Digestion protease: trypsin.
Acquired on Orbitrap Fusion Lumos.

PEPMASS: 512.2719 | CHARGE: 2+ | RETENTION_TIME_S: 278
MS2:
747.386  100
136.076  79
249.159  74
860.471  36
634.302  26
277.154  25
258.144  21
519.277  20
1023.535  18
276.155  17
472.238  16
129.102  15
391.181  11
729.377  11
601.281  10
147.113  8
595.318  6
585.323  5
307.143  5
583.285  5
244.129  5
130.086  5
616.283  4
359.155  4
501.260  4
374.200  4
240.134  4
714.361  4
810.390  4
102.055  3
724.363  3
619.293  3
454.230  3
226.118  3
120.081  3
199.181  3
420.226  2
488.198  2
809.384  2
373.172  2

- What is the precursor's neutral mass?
  Evaluating 2 × (m/z − 1.00728) gives 1022.529 Da.

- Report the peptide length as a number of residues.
  It contains 8 residues.

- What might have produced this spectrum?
  YLLDKDEK
Estimated probability: 0.99
Close rivals: n/a

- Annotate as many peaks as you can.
  747.386	y6
136.076	imm Y
249.159	a2
860.471	y7
634.302	y5
277.154	b2
258.144	y2-H2O
519.277	y4
1023.535	precursor
276.155	y2
472.238	internal-LDKD
129.102	y1-H2O
391.181	y3
729.377	y6-H2O
147.113	y1
244.129	internal-DK
130.086	y1-NH3
359.155	internal-DKD
501.260	y4-H2O
374.200	y6 2+
102.055	imm E
488.198	internal-DKDE
373.172	y3-H2O

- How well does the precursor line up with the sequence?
  Compared with the calculated m/z (512.2715), the error amounts to +0.8 ppm.

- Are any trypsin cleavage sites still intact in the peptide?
  No cut occurred after K5, so the count is 1.